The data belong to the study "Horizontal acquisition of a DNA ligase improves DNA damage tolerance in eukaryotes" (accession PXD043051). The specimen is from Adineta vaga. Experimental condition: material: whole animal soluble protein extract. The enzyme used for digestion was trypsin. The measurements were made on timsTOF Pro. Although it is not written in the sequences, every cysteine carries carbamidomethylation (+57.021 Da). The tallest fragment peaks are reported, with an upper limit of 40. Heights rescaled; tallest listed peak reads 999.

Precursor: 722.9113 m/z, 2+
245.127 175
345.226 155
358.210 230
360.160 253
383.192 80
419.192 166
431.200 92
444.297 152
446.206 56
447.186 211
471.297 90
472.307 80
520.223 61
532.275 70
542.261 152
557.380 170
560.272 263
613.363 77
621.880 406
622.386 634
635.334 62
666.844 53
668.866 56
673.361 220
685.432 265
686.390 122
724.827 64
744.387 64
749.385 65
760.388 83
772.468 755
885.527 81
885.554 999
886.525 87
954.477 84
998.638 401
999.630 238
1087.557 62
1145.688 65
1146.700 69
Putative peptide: no reliable match